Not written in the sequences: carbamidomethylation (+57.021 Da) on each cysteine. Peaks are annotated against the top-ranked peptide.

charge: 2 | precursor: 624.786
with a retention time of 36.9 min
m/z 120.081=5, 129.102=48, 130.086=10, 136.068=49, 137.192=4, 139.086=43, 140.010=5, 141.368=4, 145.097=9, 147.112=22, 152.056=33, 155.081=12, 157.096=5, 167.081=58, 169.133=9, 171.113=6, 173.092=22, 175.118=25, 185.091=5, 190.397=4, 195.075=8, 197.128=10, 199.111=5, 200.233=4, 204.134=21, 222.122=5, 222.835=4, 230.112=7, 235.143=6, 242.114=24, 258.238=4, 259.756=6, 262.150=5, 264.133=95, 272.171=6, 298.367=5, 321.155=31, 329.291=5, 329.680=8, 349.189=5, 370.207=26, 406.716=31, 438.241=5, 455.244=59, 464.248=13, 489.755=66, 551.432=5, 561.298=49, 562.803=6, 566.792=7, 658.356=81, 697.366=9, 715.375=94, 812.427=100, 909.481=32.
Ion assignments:
m/z 147.112: y(1) +K
m/z 204.134: y(2) +G
m/z 464.248: y(4) +PY
m/z 561.298: y(5) +P
m/z 658.356: y(6) +P
m/z 329.680: y(6)^2+
m/z 715.375: y(7) +G
m/z 812.427: y(8) +P
m/z 406.716: y(8)^2+
m/z 909.481: y(9) +P
m/z 455.244: y(9)^2+
m/z 173.092: b(2) +TA
m/z 129.102: y(1)-H2O
m/z 130.086: y(1)-NH3
m/z 489.755: y(10)-H3PO4^2+
m/z 155.081: b(2)-H2O
m/z 242.114: b(3)-H3PO4
m/z 145.097: a(2)
Top hit: TAS[Phospho]PPGPPPYGK (99%)
PTMs: phosphorylation on S3
Calculated monoisotopic mass: 1247.5588 Da
Intensity explained: 57%
Bonds covered: 9 of 11
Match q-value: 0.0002
Source protein: Atrophin-1 (ATN1, P54259)
Protein's organism: Homo sapiens
Residues the ladder does not order: T1-A2, P9-Y10

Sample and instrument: The sample analysed here came from Homo sapiens. Conditions of this sample: material: cancer cell line. Proteolytic enzyme: trypsin. Instrument of acquisition: Q Exactive Plus.